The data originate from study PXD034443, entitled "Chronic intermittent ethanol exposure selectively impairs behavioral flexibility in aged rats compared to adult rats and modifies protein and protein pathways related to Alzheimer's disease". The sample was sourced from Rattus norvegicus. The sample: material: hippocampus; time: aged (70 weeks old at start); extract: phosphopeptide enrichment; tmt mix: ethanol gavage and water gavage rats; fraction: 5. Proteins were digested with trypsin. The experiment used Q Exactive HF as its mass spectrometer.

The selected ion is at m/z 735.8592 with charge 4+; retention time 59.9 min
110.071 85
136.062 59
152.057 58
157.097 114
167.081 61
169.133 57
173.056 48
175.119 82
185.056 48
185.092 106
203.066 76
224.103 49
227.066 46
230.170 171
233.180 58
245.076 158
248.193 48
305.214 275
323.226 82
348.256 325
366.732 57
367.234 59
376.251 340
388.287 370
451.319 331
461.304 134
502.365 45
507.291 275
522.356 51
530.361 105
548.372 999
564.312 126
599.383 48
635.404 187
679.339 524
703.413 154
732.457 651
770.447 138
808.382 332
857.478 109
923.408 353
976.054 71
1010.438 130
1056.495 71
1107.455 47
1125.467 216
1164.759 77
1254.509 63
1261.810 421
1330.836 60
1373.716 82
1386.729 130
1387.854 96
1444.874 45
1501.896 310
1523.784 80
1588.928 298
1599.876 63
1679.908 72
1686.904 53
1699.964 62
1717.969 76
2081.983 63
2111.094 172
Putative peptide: (tmtpro)-AMGDEDSDESGGGS(ph)PK(tmtpro)PSPK(tmtpro)
Probability correct: 0.99
Modifications: a TMTpro tag on the N-terminus, phosphorylation on S14, a TMTpro tag on K16 and a TMTpro tag on K20
Calculated monoisotopic mass: 2939.4041 Da
Precursor error: +1.2 ppm
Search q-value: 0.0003
Taxon: Rattus norvegicus
Precursor neutral mass: 2939.408 Da
Order not shown by the fragments: G11-S14
Ion assignments: 548.372 = y_2 | 732.457 = y_4 | 679.339 = b_4 | 1261.810 = y_6 | 923.408 = b_6 | 376.251 = b_1 | 808.382 = b_5 | 451.319 = y_1 | 348.256 = a_1 | 1501.896 = y_10-H3PO4 | 1588.928 = y_11-H3PO4 | 305.214 = whole tag | 507.291 = b_2 | 1125.467 = b_8 | 635.404 = y_3 | 245.076 = int DE | 1010.438 = b_7 | 564.312 = b_3 | 157.097 = int PS-CO | 185.092 = int PS | 530.361 = y_2-H2O | 1387.854 = y_8-H3PO4 | 1164.759 = y_5 | 1717.969 = y_12-H3PO4 | 203.066 = int DS | 1599.876 = y_10 | 1254.509 = b_9 | 167.081 = int PS-H2O | 1330.836 = y_7-H3PO4 | 366.732 = y_4++ | 1686.904 = y_11 | 173.056 = int GD | 185.056 = int DS-H2O | 1107.455 = b_8-H2O | 227.066 = int DE-H2O | 1444.874 = y_9-H3PO4